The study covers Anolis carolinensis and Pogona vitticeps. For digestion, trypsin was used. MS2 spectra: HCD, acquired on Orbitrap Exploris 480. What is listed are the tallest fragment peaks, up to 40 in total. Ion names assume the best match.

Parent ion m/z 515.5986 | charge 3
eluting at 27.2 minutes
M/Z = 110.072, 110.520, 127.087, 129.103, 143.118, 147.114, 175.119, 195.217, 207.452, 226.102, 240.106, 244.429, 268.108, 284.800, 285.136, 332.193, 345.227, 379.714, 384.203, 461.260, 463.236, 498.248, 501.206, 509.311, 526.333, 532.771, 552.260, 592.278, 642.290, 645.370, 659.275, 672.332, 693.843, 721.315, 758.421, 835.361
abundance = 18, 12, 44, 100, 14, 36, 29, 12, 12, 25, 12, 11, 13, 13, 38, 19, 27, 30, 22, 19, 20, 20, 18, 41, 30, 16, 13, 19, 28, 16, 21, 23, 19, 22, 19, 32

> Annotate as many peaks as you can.
147.11 is y1 | 332.19 is y3 | 463.24 is y4 | 592.28 is y5 | 721.32 is y6 | 835.36 is y7 | 526.33 is b5 | 129.10 is y1-H2O | 509.31 is b5-NH3 | 532.77 is b10-H2O++

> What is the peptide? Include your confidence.
KILGNPSNEEMNAK [very strong]

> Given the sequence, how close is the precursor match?
The theoretical m/z is 515.5961, which gives an error of +4.9 ppm.

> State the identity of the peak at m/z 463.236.
That's y4 at m/z 463.236, in other words the last 4 residues (MNAK), charge 1+.

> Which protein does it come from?
Calglandulin (MYL1, A0A803SVD9, Anolis carolinensis), residues 88 to 101 (shared; other genes: 1).